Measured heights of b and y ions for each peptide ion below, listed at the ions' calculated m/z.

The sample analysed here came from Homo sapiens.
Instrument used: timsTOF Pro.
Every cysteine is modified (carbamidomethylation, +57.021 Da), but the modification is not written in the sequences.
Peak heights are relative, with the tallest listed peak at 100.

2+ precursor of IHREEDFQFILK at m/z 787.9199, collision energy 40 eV
260.197[88] [y2] 520.349[66] [y4] 665.337[56] [b5] 780.363[63] [b6] 795.476[59] [y6]
910.503[81] [y7] 927.432[39] [b7] 1055.490[50] [b8] 1168.589[77] [y9] 1202.559[66] [b9]
1315.643[100] [b10] 1324.690[29] [y10]

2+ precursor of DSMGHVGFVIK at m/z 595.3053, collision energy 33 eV
260.197[63] [y2] 359.265[28] [y3] 506.334[49] [y4] 528.187[54] [b5] 563.355[95] [y5]
627.255[82] [b6] 662.424[91] [y6] 684.277[13] [b7] 799.482[100] [y7] 831.345[90] [b8]
856.504[63] [y8] 930.414[52] [b9] 987.544[37] [y9] 1043.498[41] [b10] 1074.576[72] [y10]

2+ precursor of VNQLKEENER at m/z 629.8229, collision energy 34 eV
342.177[80] [b3] 418.204[76] [y3] 547.247[58] [y4] 676.290[61] [y5] 712.399[58] [b6]
804.385[100] [y6] 917.469[20] [y7] 1045.527[49] [y8] 1159.570[56] [y9]

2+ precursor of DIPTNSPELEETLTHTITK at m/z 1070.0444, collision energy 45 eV
361.245[100] [y3] 599.351[66] [y5] 628.294[85] [b6] 700.399[62] [y6] 914.531[59] [y8]
967.473[73] [b9] 1043.573[69] [y9] 1096.516[41] [b10] 1285.700[82] [y11] 1326.606[31] [b12]
1511.795[55] [y13]

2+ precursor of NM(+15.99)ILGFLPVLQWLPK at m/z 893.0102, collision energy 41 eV
262.086[55] [b2] 357.250[92] [y3] 375.170[75] [b3] 488.254[56] [b4] 545.275[66] [b5]
692.344[51] [b6] 805.428[56] [b7] 980.593[100] [y8] 1093.677[59] [y9] 1114.633[39] [b10]
1297.767[31] [y11] 1410.851[33] [y12]

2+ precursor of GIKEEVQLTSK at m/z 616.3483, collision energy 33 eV
234.145[44] [y2] 299.208[64] [b3] 428.250[69] [b4] 448.277[100] [y4] 557.293[59] [b5]
576.335[28] [y5] 675.404[62] [y6] 784.420[37] [b7] 804.446[55] [y7] 933.489[26] [y8]
1061.584[45] [y9] 1085.584[38] [b10]

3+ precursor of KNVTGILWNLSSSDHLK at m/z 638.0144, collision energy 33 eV
243.145[57] [b2] 260.197[48] [y2] 397.256[51] [y3] 443.261[53] [b4] 500.757[33] [y9^2]
570.332[48] [b10^2] 599.315[25] [y5] 613.367[82] [b6] 657.364[21] [b12^2] 686.347[73] [y6]
726.451[100] [b7] 758.394[43] [b14^2] 773.379[62] [y7] 826.923[51] [b15^2] 886.463[27] [y8]
912.530[26] [b8] 1000.506[70] [y9] 1026.573[49] [b9] 1186.585[48] [y10]

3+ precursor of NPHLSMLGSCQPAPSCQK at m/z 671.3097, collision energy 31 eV
469.232[94] [b9^2] 522.234[47] [y4] 549.278[66] [b5] 613.276[67] [b11^2] 619.287[76] [y5]
680.318[58] [b6] 690.324[61] [y6] 787.377[100] [y7] 789.364[69] [b15^2] 793.403[29] [b7]
850.424[69] [b8] 933.408[47] [b17^2] 937.456[54] [b9]

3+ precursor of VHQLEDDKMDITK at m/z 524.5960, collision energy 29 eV
248.160[60] [y2] 361.245[54] [y3] 361.677[13] [b6^2] 365.193[6] [b3] 368.207[100] [y6^2]
425.721[62] [y7^2] 476.271[54] [y4] 478.277[38] [b4] 604.297[57] [y10^2] 606.272[66] [b10^2]
607.312[30] [y5] 607.320[64] [b5] 668.327[75] [y11^2] 722.347[55] [b6] 735.407[39] [y6]
736.856[15] [y12^2] 837.374[54] [b7] 850.434[40] [y7] 965.461[60] [y8] 1094.503[31] [y9]

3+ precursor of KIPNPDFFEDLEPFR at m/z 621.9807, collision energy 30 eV
406.719[100] [b7^2] 419.240[63] [y3] 453.282[62] [b4] 548.283[53] [y4] 602.288[15] [b10^2]
661.367[56] [y5] 665.362[21] [b6] 776.394[42] [y6] 811.878[77] [y13^2] 812.430[56] [b7]
905.436[51] [y7] 1052.505[6] [y8] 1203.568[30] [b10] 1411.653[32] [y11]

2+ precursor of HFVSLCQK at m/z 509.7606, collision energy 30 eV
285.135[100] [b2] 384.203[56] [b3] 435.202[63] [y3] 471.235[60] [b4] 548.286[75] [y4]
584.319[40] [b5] 635.318[56] [y5] 734.387[76] [y6] 744.350[87] [b6] 872.408[33] [b7]
881.455[52] [y7]

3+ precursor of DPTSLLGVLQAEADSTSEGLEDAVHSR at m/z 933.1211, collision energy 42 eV
314.135[47] [b3] 399.210[33] [y3] 514.251[30] [b5] 569.315[50] [y5] 627.335[59] [b6]
684.342[64] [y6] 694.326[65] [y13^2] 783.425[19] [b8] 813.385[32] [y7] 851.879[41] [y16^2]
887.398[100] [y17^2] 896.509[59] [b9] 951.427[33] [y18^2] 983.490[26] [y9] 1007.969[38] [y19^2]
1086.014[62] [y21^2] 1095.604[33] [b11] 1112.533[4] [y10] 1142.556[49] [y22^2] 1199.565[32] [y11]

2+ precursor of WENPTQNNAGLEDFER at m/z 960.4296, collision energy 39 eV
451.230[60] [y3] 566.257[43] [y4] 628.273[44] [b5] 695.299[93] [y5] 756.331[100] [b6]
865.405[58] [y7] 936.442[87] [y8] 1164.528[42] [y10] 1604.730[66] [y14]

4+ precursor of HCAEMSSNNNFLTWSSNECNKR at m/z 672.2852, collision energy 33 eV
298.097[16] [b2] 417.257[41] [y3] 454.206[59] [y7^2] 497.722[62] [y8^2] 498.177[59] [b4]
516.187[65] [b9^2] 573.209[63] [b10^2] 577.287[13] [y4] 590.762[67] [y9^2] 629.217[46] [b5]
641.286[100] [y10^2] 646.743[74] [b11^2] 697.828[49] [y11^2] 706.330[45] [y5] 716.249[55] [b6]
771.362[86] [y12^2] 803.281[37] [b7] 820.373[90] [y6] 828.383[77] [y13^2] 885.405[71] [y14^2]
890.364[27] [b15^2] 907.405[28] [y7] 917.324[30] [b8] 985.942[49] [y16^2] 994.437[75] [y8]
1031.367[32] [b9] 1180.516[31] [y9] 1281.564[40] [y10] 1292.478[16] [b11]